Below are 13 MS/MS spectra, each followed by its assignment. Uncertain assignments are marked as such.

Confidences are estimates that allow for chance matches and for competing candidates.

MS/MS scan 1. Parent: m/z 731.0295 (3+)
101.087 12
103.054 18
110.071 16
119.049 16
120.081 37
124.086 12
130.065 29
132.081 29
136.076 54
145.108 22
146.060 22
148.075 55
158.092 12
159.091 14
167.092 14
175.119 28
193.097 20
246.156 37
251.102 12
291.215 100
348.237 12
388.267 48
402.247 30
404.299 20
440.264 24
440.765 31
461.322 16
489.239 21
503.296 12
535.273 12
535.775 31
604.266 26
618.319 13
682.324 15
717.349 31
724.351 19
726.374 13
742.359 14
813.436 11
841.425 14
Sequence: (itraq4)-RAED(-h2o)GSVIDYELIDQDAR (0.20); or (itraq4)-RAE(-h2o)DGSVIDYELIDQDAR (0.15); or (itraq4)-RAEDGS(-h2o)VIDYELIDQDAR (0.05); or something unlisted (0.60)
Positional isomers that this scan does not fully resolve.
Assigned peaks, taking the likeliest candidate: 175.12: y1, 246.16: y2, 489.24: y4, 604.27: y5, 717.35: y6, 742.36: b6, 841.43: b7, 535.27: b9^2, 158.09: y1-NH3, 724.35: b6-H2O, 813.44: a7, 136.08: Imm-Y, 145.11: tag ion

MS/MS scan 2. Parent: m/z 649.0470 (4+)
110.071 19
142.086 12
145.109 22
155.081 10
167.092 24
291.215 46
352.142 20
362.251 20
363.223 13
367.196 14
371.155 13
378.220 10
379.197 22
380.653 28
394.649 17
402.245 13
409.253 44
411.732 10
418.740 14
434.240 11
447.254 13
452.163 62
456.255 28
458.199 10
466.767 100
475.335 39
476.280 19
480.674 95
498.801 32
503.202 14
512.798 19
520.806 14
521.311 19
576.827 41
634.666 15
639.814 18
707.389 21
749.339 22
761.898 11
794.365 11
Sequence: (itraq4)-EC(cam)C(cam)H(cam)GDLLEC(cam)ADDRADLAK(itraq4) (0.20); or (itraq4)-EC(cam)C(cam)HGDLLE(cam)C(cam)ADDRADLAK(itraq4) (0.10); or something unlisted (0.70)
Positional isomers that this scan does not fully resolve.
Assigned peaks, taking the likeliest candidate: 291.22: y1, 362.25: y2, 475.34: y3, 409.25: y6^2, 466.77: y7^2, 639.81: y10^2, 394.65: b4^2, 480.67: b6^2, 456.26: int. RADL, 458.20: int. ADDR, 110.07: Imm-H, 145.11: tag ion

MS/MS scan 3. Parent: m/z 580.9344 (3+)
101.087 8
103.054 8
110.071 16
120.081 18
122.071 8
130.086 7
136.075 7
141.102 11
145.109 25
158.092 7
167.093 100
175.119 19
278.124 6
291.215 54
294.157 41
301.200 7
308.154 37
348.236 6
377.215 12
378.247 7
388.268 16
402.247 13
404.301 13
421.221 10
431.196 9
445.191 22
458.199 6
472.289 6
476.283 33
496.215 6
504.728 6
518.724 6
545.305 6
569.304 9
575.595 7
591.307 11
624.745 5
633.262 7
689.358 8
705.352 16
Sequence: (itraq4)-FEH(cam)C(cam)NFNDVTTR (0.75); or something unlisted (0.25)
Assigned peaks: 175.12: y1, 377.22: y3, 476.28: y4, 591.31: y5, 705.35: y6, 421.22: b2, 308.15: b3^2, 445.19: b5^2, 518.72: b6^2, 633.26: b8^2, 158.09: y1-NH3, 624.75: b8-NH3^2, 110.07: Imm-H, 120.08: Imm-F, 145.11: tag ion

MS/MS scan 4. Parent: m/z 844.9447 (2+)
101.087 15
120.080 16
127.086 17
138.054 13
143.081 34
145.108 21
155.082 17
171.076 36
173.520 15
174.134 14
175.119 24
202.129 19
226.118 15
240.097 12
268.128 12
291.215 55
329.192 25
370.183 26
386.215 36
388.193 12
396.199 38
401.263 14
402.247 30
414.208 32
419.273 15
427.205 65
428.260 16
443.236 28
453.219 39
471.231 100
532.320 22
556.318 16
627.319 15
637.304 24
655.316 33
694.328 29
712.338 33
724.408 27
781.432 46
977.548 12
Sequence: (itraq4)-GE(-h2o)TGPSGPVGPAGAVGPR (0.70); or (itraq4)-GET(-h2o)GPSGPVGPAGAVGPR (0.20)
Positional isomers that this scan does not fully resolve.
Organism: Homo sapiens
Assigned peaks, taking the likeliest candidate: 175.12: y1, 329.19: y3, 428.26: y4, 556.32: y6, 724.41: y8, 781.43: y9, 977.55: y11, 202.13: b1, 414.21: b3, 471.23: b4, 655.32: b6, 712.34: b7, 396.20: b3-H2O, 453.22: b4-H2O, 637.30: b6-H2O, 694.33: b7-H2O, 174.13: a1, 386.22: a3, 443.24: a4, 627.32: a6, 127.09: int. GP-CO, 155.08: int. GP, 226.12: int. GPA, 145.11: tag ion

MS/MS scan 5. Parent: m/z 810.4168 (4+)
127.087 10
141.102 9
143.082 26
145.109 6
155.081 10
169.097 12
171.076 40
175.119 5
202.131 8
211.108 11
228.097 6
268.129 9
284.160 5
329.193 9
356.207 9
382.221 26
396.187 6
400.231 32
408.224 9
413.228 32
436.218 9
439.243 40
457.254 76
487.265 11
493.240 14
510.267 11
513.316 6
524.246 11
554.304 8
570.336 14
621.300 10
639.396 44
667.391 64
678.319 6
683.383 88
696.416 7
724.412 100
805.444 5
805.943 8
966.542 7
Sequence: (itraq4)-GPTGPIGPP(ox)GPAGQP(ox)GDK(itraq4)GEGGAP(ox)GLP(ox)GIAGPR (0.30); or something unlisted (0.70)
Assigned peaks: 175.12: y1, 329.19: y3, 513.32: y5, 570.34: y6, 683.38: y7, 966.54: y10, 805.44: y16^2, 202.13: b1, 400.23: b3, 457.25: b4, 554.30: b5, 667.39: b6, 724.41: b7, 382.22: b3-H2O, 439.24: b4-H2O, 639.40: a6, 696.42: a7, 127.09: int. GP-CO, 141.10: int. PA-CO, 143.08: int. P(ox)G-CO, 155.08: int. GP, 169.10: int. PA, 171.08: int. P(ox)G, 211.11: int. PP(ox), 268.13: int. GPP(ox), 284.16: int. P(ox)GL, 396.19: int. P(ox)GPAG, 436.22: int. PP(ox)GPA, 493.24: int. PP(ox)GPAG, 524.25: int. P(ox)GPAGQ, 145.11: tag ion, 805.94: y16^2 isotope

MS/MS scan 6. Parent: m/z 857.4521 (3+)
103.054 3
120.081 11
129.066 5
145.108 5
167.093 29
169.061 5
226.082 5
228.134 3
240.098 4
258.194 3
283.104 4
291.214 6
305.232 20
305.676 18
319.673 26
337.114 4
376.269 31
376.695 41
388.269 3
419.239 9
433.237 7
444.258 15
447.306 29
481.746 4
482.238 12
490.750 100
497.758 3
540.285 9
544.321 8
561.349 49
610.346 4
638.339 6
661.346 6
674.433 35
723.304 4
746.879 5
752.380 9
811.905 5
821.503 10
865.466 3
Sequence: (itraq4)-LGEH(cam)NIEVLEGNEQFINAAK(itraq4) (0.40); or something unlisted (0.60)
Assigned peaks: 291.21: y1, 258.19: b1, 444.26: b3, 638.34: b4, 319.67: b4^2, 752.38: b5, 376.70: b5^2, 865.47: b6, 433.24: b6^2, 497.76: b7^2, 610.35: a4, 120.08: Imm-F, 145.11: tag ion

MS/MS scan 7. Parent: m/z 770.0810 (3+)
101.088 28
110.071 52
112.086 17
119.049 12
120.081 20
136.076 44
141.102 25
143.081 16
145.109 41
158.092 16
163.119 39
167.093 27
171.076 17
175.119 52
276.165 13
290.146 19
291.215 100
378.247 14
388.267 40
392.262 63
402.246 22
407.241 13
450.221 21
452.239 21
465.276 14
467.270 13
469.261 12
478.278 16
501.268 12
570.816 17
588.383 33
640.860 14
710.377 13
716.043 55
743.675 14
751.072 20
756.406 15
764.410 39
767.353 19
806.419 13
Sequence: (itraq4)-RE(cam)EAPSLRPAPPPISGGGYR (0.20); or (itraq4)-REE(cam)APSLRPAPPPISGGGYR (0.20); or something unlisted (0.60)
Positional isomers that this scan does not fully resolve.
Assigned peaks, taking the likeliest candidate: 175.12: y1, 806.42: y8, 452.24: y9^2, 570.82: b8^2, 158.09: y1-NH3, 469.26: b2-H2O, 764.41: parent-NH3^3, 112.09: Imm-R-NH3, 136.08: Imm-Y, 145.11: tag ion

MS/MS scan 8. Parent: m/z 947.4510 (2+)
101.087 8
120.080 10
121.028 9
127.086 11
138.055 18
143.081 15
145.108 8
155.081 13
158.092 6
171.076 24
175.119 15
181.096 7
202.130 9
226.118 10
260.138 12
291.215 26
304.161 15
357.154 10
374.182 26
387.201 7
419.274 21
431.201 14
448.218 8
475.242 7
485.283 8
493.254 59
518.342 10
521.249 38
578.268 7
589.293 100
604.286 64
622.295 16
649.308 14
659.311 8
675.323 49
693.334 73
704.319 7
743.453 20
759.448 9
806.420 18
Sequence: (itraq4)-DNFTAIPEGTN(deam)GVEER (0.90)
PTMs: an iTRAQ 4-plex tag on the N-terminus and deamidation on N11
Intensity explained: 65%
Organism: Homo sapiens
Assigned peaks: 175.12: y1, 304.16: y2, 589.29: y5, 704.32: y6, 260.14: b1, 374.18: b2, 521.25: b3, 622.30: b4, 693.33: b5, 806.42: b6, 158.09: y1-NH3, 357.15: b2-NH3, 604.29: b4-H2O, 675.32: b5-H2O, 493.25: a3, 120.08: Imm-F, 145.11: tag ion

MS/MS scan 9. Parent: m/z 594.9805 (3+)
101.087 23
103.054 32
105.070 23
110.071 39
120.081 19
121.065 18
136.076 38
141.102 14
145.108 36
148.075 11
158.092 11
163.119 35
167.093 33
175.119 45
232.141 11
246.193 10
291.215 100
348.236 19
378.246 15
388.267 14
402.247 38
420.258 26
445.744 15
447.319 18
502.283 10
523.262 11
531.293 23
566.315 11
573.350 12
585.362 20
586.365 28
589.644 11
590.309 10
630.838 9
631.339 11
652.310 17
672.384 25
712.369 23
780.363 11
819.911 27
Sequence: (itraq4)-SQYEQLAEQN(deam)RK(itraq4) (0.85); or (itraq4)-SQYEQLAEQ(deam)NRK(itraq4) (0.15)
Positional isomers that this scan does not fully resolve.
PTMs: an iTRAQ 4-plex tag on the N-terminus, deamidation on N10 and an iTRAQ 4-plex tag on K12
Intensity explained: 36%
Organism: Homo sapiens
Assigned peaks, taking the likeliest candidate: 291.22: y1, 447.32: y2, 445.74: y6^2, 502.28: y7^2, 566.32: y8^2, 630.84: y9^2, 712.37: y10^2, 232.14: b1, 523.26: b3, 652.31: b4, 780.36: b5, 136.08: Imm-Y, 145.11: tag ion, 631.34: y9^2 isotope

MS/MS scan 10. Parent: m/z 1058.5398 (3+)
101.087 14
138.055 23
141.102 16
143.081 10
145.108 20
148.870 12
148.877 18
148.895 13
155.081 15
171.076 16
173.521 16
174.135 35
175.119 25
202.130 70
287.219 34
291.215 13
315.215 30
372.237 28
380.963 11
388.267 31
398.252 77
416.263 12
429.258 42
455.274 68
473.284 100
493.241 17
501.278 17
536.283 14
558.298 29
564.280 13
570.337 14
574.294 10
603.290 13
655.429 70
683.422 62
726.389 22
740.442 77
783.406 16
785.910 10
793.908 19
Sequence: (itraq4)-GLTGPIGPP(ox)GPAGAP(ox)GDK(itraq4)GESGP(ox)SGPAGPTGAR (0.10); or (itraq4)-GLTGPIGP(ox)P(ox)GPAGAP(ox)GDK(itraq4)GESGPSGPAGPTGAR (0.10); or (itraq4)-GLTGPIGPP(ox)GP(ox)AGAP(ox)GDK(itraq4)GESGPSGPAGPTGAR (0.10); or something unlisted (0.70)
Positional isomers that this scan does not fully resolve.
Assigned peaks, taking the likeliest candidate: 175.12: y1, 501.28: y5, 558.30: y6, 726.39: y8, 783.41: y9, 564.28: y13^2, 202.13: b1, 315.22: b2, 416.26: b3, 473.28: b4, 570.34: b5, 683.42: b6, 740.44: b7, 398.25: b3-H2O, 455.27: b4-H2O, 174.14: a1, 287.22: a2, 388.27: a3, 655.43: a6, 143.08: int. P(ox)G-CO, 155.08: int. GP, 171.08: int. P(ox)G, 493.24: int. PP(ox)GPAG, 574.29: int. DK(itraq4)GE, 145.11: tag ion

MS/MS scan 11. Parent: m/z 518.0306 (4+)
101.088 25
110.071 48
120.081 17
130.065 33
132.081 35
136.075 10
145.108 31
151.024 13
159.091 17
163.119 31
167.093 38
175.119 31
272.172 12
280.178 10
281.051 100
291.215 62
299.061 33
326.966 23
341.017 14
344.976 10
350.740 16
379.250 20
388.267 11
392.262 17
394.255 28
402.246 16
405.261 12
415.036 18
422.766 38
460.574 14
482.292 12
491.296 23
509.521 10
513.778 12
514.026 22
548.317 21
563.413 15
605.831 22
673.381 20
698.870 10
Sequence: (itraq4)-IFPGNWDNH(cam)SHK(itraq4)K(itraq4) (0.40); or (itraq4)-IFPGNWDNHSH(cam)K(itraq4)K(itraq4) (0.35); or something unlisted (0.25)
Positional isomers that this scan does not fully resolve.
Assigned peaks, taking the likeliest candidate: 291.22: y1, 563.41: y2, 350.74: y3^2, 394.26: y4^2, 491.30: y5^2, 548.32: y6^2, 605.83: y7^2, 698.87: y8^2, 405.26: b2, 673.38: b5, 482.29: y5-H2O^2, 513.78: parent-NH3^4, 110.07: Imm-H, 120.08: Imm-F, 159.09: Imm-W, 145.11: tag ion, 514.03: parent-NH3^4 isotope

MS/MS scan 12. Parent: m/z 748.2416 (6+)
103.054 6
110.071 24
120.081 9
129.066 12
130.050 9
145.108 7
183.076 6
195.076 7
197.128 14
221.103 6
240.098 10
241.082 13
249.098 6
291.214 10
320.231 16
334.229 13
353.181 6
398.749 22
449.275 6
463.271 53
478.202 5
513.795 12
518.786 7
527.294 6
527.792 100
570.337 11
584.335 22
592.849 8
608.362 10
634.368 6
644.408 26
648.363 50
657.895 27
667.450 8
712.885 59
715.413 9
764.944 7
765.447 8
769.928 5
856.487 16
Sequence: (itraq4)-K(itraq4)LHEEEIQELQAQIQEQHVQIDVDVSK(itraq4)PDLTAALR with an M+1 precursor (0.85); or something unlisted (0.15)
PTMs: an iTRAQ 4-plex tag on the N-terminus, an iTRAQ 4-plex tag on K1 and an iTRAQ 4-plex tag on K27
Intensity explained: 71%
Organism: Homo sapiens
Assigned peaks: 644.41: y6, 856.49: y8, 608.36: y10^2, 657.90: y11^2, 715.41: y12^2, 764.94: y13^2, 667.45: b3, 334.23: b3^2, 398.75: b4^2, 463.27: b5^2, 527.79: b6^2, 584.34: b7^2, 648.36: b8^2, 712.89: b9^2, 518.79: b6-H2O^2, 110.07: Imm-H, 145.11: tag ion, 765.45: y13^2 isotope

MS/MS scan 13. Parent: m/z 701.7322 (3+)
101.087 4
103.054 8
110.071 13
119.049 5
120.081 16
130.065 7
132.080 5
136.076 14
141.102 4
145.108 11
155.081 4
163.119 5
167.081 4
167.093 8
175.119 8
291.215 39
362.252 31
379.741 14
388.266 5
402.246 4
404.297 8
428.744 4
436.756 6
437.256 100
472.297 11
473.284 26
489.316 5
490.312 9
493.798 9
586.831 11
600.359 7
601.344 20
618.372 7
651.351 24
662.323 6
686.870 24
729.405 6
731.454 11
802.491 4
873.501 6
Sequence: (itraq4)-NK(itraq4)LNDLE(cam)EALQQAK(itraq4) (0.65); or (itraq4)-NK(itraq4)LNDLEE(cam)ALQQAK(itraq4) (0.05); or something unlisted (0.30)
Positional isomers that this scan does not fully resolve.
Assigned peaks, taking the likeliest candidate: 291.22: y1, 362.25: y2, 490.31: y3, 618.37: y4, 731.45: y5, 802.49: y6, 379.74: b4^2, 873.50: b5, 437.26: b5^2, 493.80: b6^2, 586.83: b7^2, 651.35: b8^2, 686.87: b9^2, 472.30: y3-H2O, 473.28: y3-NH3, 600.36: y4-H2O, 601.34: y4-NH3, 428.74: b5-NH3^2, 145.11: tag ion

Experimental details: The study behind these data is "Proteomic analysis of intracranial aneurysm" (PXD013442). Taxon: Homo sapiens. The enzyme used for digestion was trypsin. Spectra were acquired by HCD fragmentation; the instrument was LTQ Orbitrap.